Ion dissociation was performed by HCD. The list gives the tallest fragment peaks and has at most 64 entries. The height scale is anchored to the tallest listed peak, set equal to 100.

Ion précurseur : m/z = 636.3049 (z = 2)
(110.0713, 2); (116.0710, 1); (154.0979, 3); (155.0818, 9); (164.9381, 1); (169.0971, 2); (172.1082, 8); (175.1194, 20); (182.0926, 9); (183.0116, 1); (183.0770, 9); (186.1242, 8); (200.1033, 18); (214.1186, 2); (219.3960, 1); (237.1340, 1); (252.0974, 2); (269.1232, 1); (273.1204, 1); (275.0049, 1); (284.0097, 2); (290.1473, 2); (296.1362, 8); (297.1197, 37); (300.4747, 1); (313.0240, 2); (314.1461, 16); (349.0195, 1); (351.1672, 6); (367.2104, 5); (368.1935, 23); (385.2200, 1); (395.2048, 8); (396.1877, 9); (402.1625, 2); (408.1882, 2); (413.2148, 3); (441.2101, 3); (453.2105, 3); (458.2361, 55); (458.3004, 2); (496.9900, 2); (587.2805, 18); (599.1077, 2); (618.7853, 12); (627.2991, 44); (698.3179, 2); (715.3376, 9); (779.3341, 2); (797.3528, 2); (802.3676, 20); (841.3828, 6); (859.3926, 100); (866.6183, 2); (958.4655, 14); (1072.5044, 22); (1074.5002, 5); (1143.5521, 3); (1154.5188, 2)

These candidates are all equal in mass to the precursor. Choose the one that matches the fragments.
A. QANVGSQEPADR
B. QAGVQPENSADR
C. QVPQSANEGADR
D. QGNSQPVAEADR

Candidate A. Matched b and y ion counts: 13 for A, 5 for B, 3 for C and 3 for D.

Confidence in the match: 99%
Peak labels: {"169.0971": "internal PA", "172.1082": "a2", "175.1194": "y1", "182.0926": "b2-H2O", "183.0770": "b2-NH3", "186.1242": "internal NV-CO", "200.1033": "b2", "214.1186": "internal NV", "273.1204": "y2-NH3", "290.1473": "y2", "296.1362": "b3-H2O", "297.1197": "b3-NH3", "314.1461": "b3", "385.2200": "a4", "395.2048": "b4-H2O", "396.1877": "b4-NH3", "402.1625": "internal GSQE", "413.2148": "b4", "441.2101": "y4-NH3", "453.2105": "b5-NH3", "458.2361": "y4", "587.2805": "y5", "627.2991": "p-H2O++", "698.3179": "y6-NH3", "715.3376": "y6", "797.3528": "b8-NH3", "802.3676": "y7", "841.3828": "y8-H2O", "859.3926": "y8", "958.4655": "y9", "1072.5044": "y10", "1143.5521": "y11"}